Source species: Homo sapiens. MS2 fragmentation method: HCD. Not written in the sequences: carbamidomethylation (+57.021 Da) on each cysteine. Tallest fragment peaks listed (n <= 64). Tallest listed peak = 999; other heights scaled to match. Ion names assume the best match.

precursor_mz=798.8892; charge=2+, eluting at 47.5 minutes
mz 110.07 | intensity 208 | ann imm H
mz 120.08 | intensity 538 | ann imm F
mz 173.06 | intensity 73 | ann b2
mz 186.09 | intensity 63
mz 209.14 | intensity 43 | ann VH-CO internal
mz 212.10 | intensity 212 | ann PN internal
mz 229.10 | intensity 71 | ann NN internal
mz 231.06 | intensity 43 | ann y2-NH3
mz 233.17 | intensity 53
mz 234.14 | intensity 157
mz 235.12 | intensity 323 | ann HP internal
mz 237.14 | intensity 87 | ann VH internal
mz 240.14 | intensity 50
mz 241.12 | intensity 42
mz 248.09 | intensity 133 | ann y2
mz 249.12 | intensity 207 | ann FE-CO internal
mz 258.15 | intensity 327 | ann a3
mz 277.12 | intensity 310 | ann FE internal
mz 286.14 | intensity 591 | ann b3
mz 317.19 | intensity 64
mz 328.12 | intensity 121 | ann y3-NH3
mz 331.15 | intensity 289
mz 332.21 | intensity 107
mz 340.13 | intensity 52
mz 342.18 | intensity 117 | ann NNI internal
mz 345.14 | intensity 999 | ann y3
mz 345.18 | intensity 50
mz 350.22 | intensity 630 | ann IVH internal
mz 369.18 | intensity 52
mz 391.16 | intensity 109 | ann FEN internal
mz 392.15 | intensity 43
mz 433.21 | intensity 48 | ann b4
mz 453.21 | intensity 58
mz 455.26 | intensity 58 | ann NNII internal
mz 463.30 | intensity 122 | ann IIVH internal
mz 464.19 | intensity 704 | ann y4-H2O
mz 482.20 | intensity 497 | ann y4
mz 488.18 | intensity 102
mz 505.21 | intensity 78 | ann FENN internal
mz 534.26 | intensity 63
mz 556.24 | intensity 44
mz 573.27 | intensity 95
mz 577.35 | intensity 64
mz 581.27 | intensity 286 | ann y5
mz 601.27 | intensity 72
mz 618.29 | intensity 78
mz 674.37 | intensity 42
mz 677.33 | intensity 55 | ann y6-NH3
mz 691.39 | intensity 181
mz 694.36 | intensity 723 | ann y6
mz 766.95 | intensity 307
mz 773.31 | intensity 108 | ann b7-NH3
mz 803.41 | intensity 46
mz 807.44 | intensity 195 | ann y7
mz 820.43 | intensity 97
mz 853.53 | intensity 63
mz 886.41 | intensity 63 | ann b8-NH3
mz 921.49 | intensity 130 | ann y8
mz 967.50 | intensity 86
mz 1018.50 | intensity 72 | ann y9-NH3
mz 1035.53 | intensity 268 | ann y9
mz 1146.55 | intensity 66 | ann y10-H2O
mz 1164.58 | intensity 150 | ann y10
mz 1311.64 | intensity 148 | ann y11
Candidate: DGIFENNIIVHPND
Estimated confidence: almost certain
Runners-up: nothing close
Mods: none; Elemental formula: C70H105N19O24; Explained intensity: 79%; Backbone bonds with an ion: 11 of 13; Protein match: Zinc finger and BTB domain-containing protein 39 (ZBTB39, O15060); Taxon: Homo sapiens; Measured neutral mass: 1595.764 Da